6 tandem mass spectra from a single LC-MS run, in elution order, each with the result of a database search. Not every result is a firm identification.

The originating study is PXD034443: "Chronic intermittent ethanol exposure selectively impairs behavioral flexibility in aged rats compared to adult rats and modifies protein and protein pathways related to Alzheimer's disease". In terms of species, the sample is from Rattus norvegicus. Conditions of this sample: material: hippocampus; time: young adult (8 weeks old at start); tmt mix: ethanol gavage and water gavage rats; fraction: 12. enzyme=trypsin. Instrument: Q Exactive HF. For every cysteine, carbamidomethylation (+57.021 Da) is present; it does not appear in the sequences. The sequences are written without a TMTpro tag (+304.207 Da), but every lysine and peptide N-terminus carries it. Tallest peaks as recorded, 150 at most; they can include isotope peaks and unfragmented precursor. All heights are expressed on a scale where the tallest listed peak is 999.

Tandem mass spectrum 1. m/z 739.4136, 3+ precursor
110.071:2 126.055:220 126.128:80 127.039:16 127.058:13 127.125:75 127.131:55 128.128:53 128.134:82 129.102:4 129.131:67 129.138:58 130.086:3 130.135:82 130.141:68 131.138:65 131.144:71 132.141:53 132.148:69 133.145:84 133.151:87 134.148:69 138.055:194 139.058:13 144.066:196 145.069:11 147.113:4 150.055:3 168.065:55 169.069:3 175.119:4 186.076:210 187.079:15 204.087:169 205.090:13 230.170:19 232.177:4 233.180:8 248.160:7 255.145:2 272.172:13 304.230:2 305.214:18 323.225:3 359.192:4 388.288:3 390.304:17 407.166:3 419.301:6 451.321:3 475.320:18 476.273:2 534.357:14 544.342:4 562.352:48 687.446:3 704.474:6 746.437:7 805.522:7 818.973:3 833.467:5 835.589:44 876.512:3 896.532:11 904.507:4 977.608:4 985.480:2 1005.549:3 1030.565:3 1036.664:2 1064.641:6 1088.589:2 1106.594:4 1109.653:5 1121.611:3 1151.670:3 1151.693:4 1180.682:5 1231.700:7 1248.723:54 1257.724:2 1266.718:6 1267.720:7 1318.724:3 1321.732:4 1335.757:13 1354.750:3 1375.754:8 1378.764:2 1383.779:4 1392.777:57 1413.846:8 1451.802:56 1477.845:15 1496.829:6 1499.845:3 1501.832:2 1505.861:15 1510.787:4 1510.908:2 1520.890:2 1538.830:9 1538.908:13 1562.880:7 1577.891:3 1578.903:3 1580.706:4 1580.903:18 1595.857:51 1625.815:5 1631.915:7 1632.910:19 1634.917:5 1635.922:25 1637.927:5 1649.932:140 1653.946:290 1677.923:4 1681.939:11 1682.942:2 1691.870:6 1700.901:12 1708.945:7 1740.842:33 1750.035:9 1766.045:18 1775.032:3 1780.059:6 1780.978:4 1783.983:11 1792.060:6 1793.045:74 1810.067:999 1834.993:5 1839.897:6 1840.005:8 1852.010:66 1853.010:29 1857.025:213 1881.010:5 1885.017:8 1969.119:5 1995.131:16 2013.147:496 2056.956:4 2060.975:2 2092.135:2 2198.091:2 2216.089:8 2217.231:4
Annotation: -
Likeliest peptide: unassigned

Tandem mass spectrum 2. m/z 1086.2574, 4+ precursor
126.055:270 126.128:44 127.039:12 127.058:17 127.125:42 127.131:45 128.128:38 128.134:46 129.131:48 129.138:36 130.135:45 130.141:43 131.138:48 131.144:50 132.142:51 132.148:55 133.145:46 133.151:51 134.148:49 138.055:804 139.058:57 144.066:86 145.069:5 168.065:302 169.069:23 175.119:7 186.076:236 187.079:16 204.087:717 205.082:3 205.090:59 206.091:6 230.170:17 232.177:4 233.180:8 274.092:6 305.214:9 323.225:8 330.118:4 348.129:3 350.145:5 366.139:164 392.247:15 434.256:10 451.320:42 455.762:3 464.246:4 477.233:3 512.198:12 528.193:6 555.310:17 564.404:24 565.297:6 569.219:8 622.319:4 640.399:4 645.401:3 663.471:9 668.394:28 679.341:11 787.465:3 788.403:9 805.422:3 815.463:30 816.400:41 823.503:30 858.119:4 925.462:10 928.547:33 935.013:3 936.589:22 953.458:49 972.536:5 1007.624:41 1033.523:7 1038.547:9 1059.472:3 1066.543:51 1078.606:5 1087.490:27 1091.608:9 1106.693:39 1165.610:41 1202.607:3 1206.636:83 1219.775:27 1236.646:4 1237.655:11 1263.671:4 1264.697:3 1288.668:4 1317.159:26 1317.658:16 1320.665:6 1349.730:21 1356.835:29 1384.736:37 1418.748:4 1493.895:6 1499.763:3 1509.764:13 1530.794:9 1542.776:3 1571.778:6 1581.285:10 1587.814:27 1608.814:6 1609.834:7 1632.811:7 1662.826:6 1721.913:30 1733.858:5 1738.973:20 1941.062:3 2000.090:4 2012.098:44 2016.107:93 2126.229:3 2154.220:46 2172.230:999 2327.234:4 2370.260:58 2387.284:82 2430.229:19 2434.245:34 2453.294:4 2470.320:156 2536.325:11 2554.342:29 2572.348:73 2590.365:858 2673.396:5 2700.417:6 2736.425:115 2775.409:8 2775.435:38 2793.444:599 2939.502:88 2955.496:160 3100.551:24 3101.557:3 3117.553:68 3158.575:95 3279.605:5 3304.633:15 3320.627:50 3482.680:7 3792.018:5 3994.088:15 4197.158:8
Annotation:
b1 +S: 392.247
b2 +Y: 555.310
b3 +I: 668.394
b4 +F: 815.463
b5 +I: 928.547
b7 +YD: 1206.636
a4: 787.465
HexNAc fragment: 138.055
HexNAc fragment: 144.066
HexNAc-2H2O: 168.065
HexNAc-H2O: 186.076
HexNAc: 204.087
HexHexNAc: 366.139
Y0: 2387.284
Y1: 2590.365
Y2: 2793.444
Y3: 2955.496
Y4: 3117.553
whole tag: 305.214
reporter: 126.128
reporter: 127.125
reporter: 127.131
reporter: 128.128
reporter: 128.134
reporter: 129.131
reporter: 129.138
reporter: 130.135
reporter: 130.141
reporter: 131.138
reporter: 131.144
reporter: 132.142
reporter: 132.148
reporter: 133.145
reporter: 133.151
reporter: 134.148
HexNAc fragment 13C: 139.058
HexNAc fragment 13C: 145.069
HexNAc-2H2O 13C: 169.069
HexNAc-H2O 13C: 187.079
HexNAc 13C: 205.090
HexNAc 13C2: 206.091
Likeliest peptide: SYIFIYDGNKNSTTR with an N-glycan of about 1955 Da, composition not settled
Match confidence: good, 90%

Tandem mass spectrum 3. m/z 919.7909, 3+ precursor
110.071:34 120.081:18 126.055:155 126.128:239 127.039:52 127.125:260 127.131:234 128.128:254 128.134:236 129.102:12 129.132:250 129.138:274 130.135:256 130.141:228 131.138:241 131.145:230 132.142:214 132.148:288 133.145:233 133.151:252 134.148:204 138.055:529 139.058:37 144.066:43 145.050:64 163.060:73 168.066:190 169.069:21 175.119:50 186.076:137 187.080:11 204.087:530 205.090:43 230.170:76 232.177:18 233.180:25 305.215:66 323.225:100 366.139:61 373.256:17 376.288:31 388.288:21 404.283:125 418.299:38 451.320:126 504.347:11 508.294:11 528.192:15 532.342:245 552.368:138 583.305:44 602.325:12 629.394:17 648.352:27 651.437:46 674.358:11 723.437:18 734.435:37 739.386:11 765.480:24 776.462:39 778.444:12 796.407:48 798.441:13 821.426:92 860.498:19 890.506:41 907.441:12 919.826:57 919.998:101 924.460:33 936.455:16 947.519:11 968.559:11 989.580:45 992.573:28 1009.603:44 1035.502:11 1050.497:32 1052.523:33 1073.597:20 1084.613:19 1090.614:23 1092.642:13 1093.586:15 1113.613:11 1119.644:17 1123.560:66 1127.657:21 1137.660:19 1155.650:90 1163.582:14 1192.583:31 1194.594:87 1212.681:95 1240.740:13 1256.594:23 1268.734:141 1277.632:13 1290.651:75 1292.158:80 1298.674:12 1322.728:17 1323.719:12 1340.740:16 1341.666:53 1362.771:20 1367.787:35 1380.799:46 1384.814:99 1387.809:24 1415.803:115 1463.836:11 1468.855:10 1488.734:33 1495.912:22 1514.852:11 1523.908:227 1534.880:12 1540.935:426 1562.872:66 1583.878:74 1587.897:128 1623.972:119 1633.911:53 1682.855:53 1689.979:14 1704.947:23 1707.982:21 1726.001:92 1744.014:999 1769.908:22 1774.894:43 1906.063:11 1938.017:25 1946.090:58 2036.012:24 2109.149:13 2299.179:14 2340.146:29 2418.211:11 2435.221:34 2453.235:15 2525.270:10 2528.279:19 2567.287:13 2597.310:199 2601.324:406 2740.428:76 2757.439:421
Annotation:
y1 +K: 451.320
y2 +T: 552.368
y3 +V: 651.437
y4 +N: 765.480
y6 +PF: 1009.603
y7 +Q: 1137.660
b1 +V: 404.283
b2 +Q: 532.342
b3 +P: 629.394
b4 +F: 776.462
b5 +N: 890.506
b6 +V: 989.580
b7 +T: 1090.614
y6-NH3: 992.573
y7-H2O: 1119.644
b7-NH3: 1073.597
a1: 376.288
HexNAc fragment: 138.055
HexNAc fragment: 144.066
HexNAc-2H2O: 168.066
HexNAc-H2O: 186.076
HexNAc: 204.087
HexHexNAc: 366.139
Hex2HexNAc: 528.192
Y0: 1540.935
Y1: 1744.014
imm F: 120.081
whole tag: 305.215
reporter: 126.128
reporter: 127.125
reporter: 127.131
reporter: 128.128
reporter: 128.134
reporter: 129.132
reporter: 129.138
reporter: 130.135
reporter: 130.141
reporter: 131.138
reporter: 131.145
reporter: 132.142
reporter: 132.148
reporter: 133.145
reporter: 133.151
reporter: 134.148
HexNAc fragment 13C: 139.058
HexNAc-2H2O 13C: 169.069
HexNAc-H2O 13C: 187.080
HexNAc 13C: 205.090
Likeliest peptide: VQPFN(HexNAc2Hex5)VTK
Match confidence: good, 90%
PTMs: an N-glycan of composition HexNAc2Hex5 on N5
Theoretical neutral mass: 2756.3499 Da
Mass error: +0.4 ppm
Species: Rattus norvegicus

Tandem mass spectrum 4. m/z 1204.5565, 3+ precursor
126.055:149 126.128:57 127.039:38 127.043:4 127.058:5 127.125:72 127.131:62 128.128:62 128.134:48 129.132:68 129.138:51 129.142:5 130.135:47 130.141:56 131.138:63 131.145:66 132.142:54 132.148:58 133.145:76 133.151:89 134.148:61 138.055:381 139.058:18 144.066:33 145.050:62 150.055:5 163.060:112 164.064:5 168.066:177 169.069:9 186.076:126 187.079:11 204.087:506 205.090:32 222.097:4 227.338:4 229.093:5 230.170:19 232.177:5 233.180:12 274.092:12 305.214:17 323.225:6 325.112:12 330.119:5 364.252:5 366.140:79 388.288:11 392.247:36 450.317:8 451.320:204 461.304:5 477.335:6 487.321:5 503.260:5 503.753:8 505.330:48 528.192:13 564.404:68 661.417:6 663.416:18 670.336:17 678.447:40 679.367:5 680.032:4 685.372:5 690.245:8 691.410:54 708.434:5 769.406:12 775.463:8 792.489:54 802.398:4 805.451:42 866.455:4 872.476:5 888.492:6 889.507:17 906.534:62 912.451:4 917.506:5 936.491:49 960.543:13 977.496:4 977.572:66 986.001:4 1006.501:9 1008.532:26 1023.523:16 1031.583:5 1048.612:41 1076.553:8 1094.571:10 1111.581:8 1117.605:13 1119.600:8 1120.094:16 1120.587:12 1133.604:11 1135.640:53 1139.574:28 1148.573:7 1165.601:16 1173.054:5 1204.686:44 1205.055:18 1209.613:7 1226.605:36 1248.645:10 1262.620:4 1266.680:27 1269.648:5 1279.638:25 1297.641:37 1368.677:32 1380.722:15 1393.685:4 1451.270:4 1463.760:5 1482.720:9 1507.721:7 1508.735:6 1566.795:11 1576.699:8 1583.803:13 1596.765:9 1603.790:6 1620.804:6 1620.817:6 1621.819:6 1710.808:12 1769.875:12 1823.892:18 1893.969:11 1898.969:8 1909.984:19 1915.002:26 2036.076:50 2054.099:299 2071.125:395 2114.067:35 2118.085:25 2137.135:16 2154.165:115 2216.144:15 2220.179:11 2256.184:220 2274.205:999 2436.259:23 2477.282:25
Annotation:
y1 +K: 451.320
y2 +I: 564.404
y3 +N: 678.447
y4 +N: 792.489
y5 +N: 906.534
y6 +A: 977.572
y7 +A: 1048.612
y8 +S: 1135.640
y9 +M: 1266.680
y10 +N: 1380.722
y11 +W: 1566.795
b1 +S: 392.247
b2 +L: 505.330
b3 +W: 691.410
b4 +N: 805.451
b5 +M: 936.491
b6 +S: 1023.523
b7 +A: 1094.571
b8 +A: 1165.601
b9 +N: 1279.638
y5-NH3: 889.507
y6-NH3: 960.543
a3: 663.416
HexNAc fragment: 138.055
HexNAc fragment: 144.066
HexNAc-2H2O: 168.066
HexNAc-H2O: 186.076
HexNAc: 204.087
HexHexNAc: 366.140
Hex2HexNAc: 528.192
Y0: 2071.125
Y1: 2274.205
Y2: 2477.282
internal NN: 229.093
whole tag: 305.214
reporter: 126.128
reporter: 127.125
reporter: 127.131
reporter: 128.128
reporter: 128.134
reporter: 129.132
reporter: 129.138
reporter: 129.142
reporter: 130.135
reporter: 130.141
reporter: 131.138
reporter: 131.145
reporter: 132.142
reporter: 132.148
reporter: 133.145
reporter: 133.151
reporter: 134.148
HexNAc fragment 13C: 139.058
HexNAc-2H2O 13C: 169.069
HexNAc-H2O 13C: 187.079
HexNAc 13C: 205.090
Likeliest peptide: SLWN(HexNAc2Hex7)MSAANNNIK
Match confidence: good, 90%
PTMs: an N-glycan of composition HexNAc2Hex7 on N4
Theoretical neutral mass: 3610.6463 Da
Mass error: +0.4 ppm

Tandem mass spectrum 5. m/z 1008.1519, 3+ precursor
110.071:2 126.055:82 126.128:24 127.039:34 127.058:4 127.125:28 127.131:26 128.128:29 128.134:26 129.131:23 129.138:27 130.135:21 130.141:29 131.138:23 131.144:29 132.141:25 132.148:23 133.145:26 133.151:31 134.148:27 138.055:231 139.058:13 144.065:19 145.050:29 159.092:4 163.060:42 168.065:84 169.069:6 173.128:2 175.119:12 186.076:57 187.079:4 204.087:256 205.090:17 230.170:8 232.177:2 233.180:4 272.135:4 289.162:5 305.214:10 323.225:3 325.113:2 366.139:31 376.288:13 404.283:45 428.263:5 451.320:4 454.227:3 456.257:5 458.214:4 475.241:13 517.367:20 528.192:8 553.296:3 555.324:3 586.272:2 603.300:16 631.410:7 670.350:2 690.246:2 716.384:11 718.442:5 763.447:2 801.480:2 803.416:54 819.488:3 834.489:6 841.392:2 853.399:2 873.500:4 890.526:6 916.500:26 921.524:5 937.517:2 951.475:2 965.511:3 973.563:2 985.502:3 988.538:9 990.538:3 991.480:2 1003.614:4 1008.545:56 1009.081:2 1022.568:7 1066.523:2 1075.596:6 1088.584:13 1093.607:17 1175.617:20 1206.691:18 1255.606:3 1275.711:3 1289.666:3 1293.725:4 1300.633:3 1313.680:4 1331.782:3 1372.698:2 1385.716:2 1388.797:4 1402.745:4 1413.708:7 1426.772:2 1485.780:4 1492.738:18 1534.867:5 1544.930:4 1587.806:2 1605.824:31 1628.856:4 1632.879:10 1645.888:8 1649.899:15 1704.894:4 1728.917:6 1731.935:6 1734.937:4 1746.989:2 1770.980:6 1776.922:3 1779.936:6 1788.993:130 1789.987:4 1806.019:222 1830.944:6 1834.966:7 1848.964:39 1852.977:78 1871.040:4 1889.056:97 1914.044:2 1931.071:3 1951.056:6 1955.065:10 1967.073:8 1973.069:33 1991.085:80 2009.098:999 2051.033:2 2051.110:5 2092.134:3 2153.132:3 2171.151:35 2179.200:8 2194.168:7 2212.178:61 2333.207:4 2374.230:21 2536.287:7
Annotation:
y1 +R: 175.119
y3 +WN: 475.241
y4 +Q: 603.300
y5 +L: 716.384
y6 +S: 803.416
y7 +I: 916.500
y9 +TA: 1088.584
y10 +S: 1175.617
b1 +V: 404.283
b2 +L: 517.367
a1: 376.288
HexNAc fragment: 138.055
HexNAc fragment: 144.065
HexNAc-2H2O: 168.065
HexNAc-H2O: 186.076
HexNAc: 204.087
HexHexNAc: 366.139
Y0: 1806.019
Y1: 2009.098
Y2: 2212.178
Y3: 2374.230
whole tag: 305.214
reporter: 126.128
reporter: 127.125
reporter: 127.131
reporter: 128.128
reporter: 128.134
reporter: 129.131
reporter: 129.138
reporter: 130.135
reporter: 130.141
reporter: 131.138
reporter: 131.144
reporter: 132.141
reporter: 132.148
reporter: 133.145
reporter: 133.151
reporter: 134.148
HexNAc fragment 13C: 139.058
HexNAc-2H2O 13C: 169.069
HexNAc-H2O 13C: 187.079
HexNAc 13C: 205.090
Likeliest peptide: VLN(HexNAc2Hex5)STAISLQWNR
Match confidence: good, 90%
PTMs: an N-glycan of composition HexNAc2Hex5 on N3
Theoretical neutral mass: 3021.4349 Da
Mass error: -0.3 ppm

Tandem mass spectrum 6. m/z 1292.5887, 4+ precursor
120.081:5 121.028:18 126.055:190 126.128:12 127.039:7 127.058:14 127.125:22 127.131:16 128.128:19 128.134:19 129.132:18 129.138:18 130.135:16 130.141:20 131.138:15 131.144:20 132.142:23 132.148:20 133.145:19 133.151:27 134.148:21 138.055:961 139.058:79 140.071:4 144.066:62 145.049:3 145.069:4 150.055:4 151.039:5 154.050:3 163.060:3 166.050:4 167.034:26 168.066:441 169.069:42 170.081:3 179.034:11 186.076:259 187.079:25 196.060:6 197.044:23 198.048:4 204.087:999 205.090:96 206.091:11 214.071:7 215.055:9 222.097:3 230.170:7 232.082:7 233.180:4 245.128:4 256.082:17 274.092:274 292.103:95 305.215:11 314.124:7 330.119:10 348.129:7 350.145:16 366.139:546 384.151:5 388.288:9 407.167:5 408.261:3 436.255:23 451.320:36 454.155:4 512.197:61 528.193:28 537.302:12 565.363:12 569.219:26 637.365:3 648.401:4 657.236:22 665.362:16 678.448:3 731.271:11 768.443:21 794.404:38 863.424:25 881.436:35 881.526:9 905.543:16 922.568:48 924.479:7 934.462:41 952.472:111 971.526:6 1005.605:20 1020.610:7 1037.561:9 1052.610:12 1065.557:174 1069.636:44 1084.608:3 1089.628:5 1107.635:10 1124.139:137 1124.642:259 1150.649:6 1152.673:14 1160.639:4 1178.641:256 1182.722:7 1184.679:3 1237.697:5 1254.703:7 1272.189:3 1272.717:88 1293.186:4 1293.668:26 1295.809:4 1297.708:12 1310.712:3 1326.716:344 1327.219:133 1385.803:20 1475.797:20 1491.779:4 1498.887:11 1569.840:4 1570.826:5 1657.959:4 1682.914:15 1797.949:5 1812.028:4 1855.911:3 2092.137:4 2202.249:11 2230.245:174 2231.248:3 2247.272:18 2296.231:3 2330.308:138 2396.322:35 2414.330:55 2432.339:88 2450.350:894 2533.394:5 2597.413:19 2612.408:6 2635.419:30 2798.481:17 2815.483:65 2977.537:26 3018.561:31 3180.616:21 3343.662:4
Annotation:
y1 +K: 451.320
y2 +N: 565.363
y5 +PFL: 922.568
y6 +F: 1069.636
b1 +M: 436.255
b2 +T: 537.302
b3 +Q: 665.362
b4 +E: 794.404
b5 +S: 881.436
b6 +A: 952.472
b7 +L: 1065.557
b8 +I: 1178.641
b12: 1682.914
y5-NH3: 905.543
y6-NH3: 1052.610
b5-H2O: 863.424
b6-H2O: 934.462
a6: 924.479
a7: 1037.561
a8: 1150.649
HexNAc fragment: 138.055
HexNAc fragment: 144.066
HexNAc-2H2O: 168.066
HexNAc-H2O: 186.076
HexNAc: 204.087
NeuAc-H2O: 274.092
NeuAc: 292.103
HexHexNAc: 366.139
HexHexNAcFuc: 512.197
Hex2HexNAc: 528.193
HexHexNAcNeuAc: 657.236
Y0++: 1124.139
Y0: 2247.272
Y1: 2450.350
Y3: 2815.483
Y4: 2977.537
internal FP: 245.128
whole tag: 305.215
reporter: 126.128
reporter: 127.125
reporter: 127.131
reporter: 128.128
reporter: 128.134
reporter: 129.132
reporter: 129.138
reporter: 130.135
reporter: 130.141
reporter: 131.138
reporter: 131.144
reporter: 132.142
reporter: 132.148
reporter: 133.145
reporter: 133.151
reporter: 134.148
HexNAc fragment 13C: 139.058
HexNAc fragment 13C: 145.069
HexNAc-2H2O 13C: 169.069
HexNAc-H2O 13C: 187.079
HexNAc 13C: 205.090
HexNAc 13C2: 206.091
Y0++ 13C: 1124.642
Likeliest peptide: MTQESALIFPFLN(HexNAc6Hex6Fuc1NeuAc2)K selected as M+1
Match confidence: good, 90%
PTMs: an N-glycan of composition HexNAc6Hex6Fuc1NeuAc2 on N13
Theoretical neutral mass: 5165.3049 Da
Species: Rattus norvegicus